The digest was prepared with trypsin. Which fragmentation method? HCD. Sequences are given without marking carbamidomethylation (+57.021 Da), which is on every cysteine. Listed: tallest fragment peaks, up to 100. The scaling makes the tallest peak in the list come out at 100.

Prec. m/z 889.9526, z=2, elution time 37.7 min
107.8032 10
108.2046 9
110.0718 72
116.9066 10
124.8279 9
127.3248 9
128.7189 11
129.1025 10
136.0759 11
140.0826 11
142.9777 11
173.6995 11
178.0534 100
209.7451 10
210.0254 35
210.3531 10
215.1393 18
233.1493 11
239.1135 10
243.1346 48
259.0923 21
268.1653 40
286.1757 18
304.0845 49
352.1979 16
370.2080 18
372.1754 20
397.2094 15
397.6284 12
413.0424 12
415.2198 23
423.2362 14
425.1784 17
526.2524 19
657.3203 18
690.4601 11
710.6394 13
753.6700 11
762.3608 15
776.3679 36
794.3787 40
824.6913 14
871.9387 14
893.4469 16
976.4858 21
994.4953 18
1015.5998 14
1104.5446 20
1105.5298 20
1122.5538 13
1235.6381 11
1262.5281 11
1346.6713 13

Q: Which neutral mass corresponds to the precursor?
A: Neutral mass: 1777.891 Da; formula: (m/z − 1.00728) × 2.

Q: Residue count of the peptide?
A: It has 16 residues.

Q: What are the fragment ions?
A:
ion	m/z
y2	233.1493
y3	370.2080
y6	657.3203
y7	794.3787
y8	893.4469
y9	994.4953
y10	1122.5538
y11	1235.6381
b3	286.1757
b4	415.2198
y2-H2O	215.1393
y3-H2O	352.1979
y4-H2O	423.2362
y7-H2O	776.3679
y9-H2O	976.4858
y10-H2O	1104.5446
y10-NH3	1105.5298
y12-H2O	1346.6713
b3-H2O	268.1653
b4-H2O	397.2094
b5-H2O	526.2524
int(HT)	239.1135
int(LE)	243.1346
int(EE)	259.0923
int(LEE)	372.1754
int(HSEA)	425.1784
H immonium	110.0718

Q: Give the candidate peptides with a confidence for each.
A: ATLEELQTVHSEAHTL (secure, 99%)